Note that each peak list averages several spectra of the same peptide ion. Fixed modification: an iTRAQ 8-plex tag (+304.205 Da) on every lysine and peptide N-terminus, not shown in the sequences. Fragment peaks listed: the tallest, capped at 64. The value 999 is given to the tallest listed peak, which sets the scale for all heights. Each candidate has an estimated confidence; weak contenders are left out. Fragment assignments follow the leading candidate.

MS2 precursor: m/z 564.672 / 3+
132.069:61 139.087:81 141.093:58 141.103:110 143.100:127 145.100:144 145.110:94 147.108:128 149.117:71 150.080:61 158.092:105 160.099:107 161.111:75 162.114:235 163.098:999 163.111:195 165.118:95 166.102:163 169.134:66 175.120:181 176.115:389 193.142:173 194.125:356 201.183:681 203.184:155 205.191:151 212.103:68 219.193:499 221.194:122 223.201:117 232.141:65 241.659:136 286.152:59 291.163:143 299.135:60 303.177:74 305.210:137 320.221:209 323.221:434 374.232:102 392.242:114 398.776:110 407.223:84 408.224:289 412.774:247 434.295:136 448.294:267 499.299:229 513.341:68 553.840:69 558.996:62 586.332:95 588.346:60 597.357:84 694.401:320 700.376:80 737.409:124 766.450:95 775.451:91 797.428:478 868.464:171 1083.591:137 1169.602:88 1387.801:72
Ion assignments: 175.120 -> y1 | 232.141 -> y2 | 303.177 -> y3 | 499.299 -> y5 | 586.332 -> y6 | 700.376 -> y7 | 797.428 -> y8 | 868.464 -> y9 | 392.242 -> b1 | 412.774 -> b2++ | 448.294 -> b3++ | 553.840 -> b5++ | 597.357 -> b6++ | 158.092 -> y1-NH3 | 286.152 -> y3-NH3 | 588.346 -> b6-H2O++ | 558.996 -> precursor-NH3+++ | 299.135 -> int. PNS | 305.210 -> cleaved tag
Possible sequences:
* SKAPNSPVAGR: 0.99
Mods: only the fixed ones | Elemental formula: C59[13C]14H126N22[15N]2O21 | Calculated mass: 1690.9940 Da | Share of listed intensity explained: 24% | Bond coverage: 9 of 10 | Source protein: Phosphate acetyltransferase (pta, P0A9M8) | Location: 638-648 | Species: Escherichia coli

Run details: In terms of species, the sample is from Escherichia coli. Fragmentation was done with HCD.